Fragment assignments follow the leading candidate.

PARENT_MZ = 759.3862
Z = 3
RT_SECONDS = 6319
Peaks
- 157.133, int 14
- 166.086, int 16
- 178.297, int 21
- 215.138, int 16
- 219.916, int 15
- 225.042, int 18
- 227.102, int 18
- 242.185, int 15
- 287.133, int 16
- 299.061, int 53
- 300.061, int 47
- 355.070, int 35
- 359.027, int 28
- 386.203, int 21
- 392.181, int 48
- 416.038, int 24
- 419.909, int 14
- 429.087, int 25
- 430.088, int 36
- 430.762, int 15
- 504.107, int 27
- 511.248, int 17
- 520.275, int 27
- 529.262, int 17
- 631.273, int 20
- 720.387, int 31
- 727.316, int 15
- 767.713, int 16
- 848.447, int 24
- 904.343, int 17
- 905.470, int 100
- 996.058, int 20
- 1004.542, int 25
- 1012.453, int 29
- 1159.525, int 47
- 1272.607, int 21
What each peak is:
  166.086 y1
  215.138 a2
  227.102 internal-PE
  242.185 internal-LK
  287.133 internal-ASQ
  392.181 y3
  511.248 b5-H2O
  520.275 y4
  529.262 b5
  631.273 internal-PDVDGF
  720.387 y6
  848.447 y8
  905.470 y9
  1004.542 y10
  1012.453 b10
  1159.525 b11
  1272.607 b12
Assignment: ELASQPDVDGFLVGGASLKPEF [fairly confident, 90%]
Modifications: none; Molecular formula: C103H158N24O34; Monoisotopic mass: 2275.1372 Da; Precursor mass error: -0.2 ppm; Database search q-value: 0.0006; Source protein: Triosephosphate isomerase (TPI1, P60174); Species: Homo sapiens; Observed mass: 2275.137 Da; Specificity: one end was not made by the enzyme; Order not fixed by the main ion series: E1-Q5, P6-G10, G15-A16, S17-L18, P20-E21

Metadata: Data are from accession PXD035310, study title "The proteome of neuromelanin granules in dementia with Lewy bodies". Taxonomy: Homo sapiens. Proteins were subjected to digestion with trypsin. Tandem mass spectra were obtained on Orbitrap Fusion Lumos by means of HCD fragmentation.